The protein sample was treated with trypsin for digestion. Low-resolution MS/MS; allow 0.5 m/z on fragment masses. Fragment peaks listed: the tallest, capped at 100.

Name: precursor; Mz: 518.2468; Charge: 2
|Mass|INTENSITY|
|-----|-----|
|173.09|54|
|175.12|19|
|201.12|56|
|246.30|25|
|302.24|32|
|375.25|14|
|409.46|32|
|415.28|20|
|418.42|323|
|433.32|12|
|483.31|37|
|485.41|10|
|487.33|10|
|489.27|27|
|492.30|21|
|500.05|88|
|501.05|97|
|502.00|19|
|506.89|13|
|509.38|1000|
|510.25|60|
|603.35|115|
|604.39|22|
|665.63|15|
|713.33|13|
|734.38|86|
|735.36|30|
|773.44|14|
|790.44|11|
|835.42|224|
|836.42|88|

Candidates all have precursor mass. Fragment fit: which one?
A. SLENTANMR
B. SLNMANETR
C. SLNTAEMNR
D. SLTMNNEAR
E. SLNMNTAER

Candidate D: SLTMNNEAR. Matched b and y fragment ions: 5 for A, 4 for B, 5 for C, 12 for D and 5 for E.

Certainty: 99%
Peak annotations: 173.09 a2; 175.12 y1; 201.12 b2; 246.30 y2; 302.24 b3; 375.25 y3; 409.46 y7-H2O²⁺; 415.28 b4-H2O; 418.42 y7²⁺; 489.27 y4; 509.38 precursor-H2O²⁺; 603.35 y5; 604.39 y5 13C; 734.38 y6; 735.36 y6 13C; 835.42 y7; 836.42 y7 13C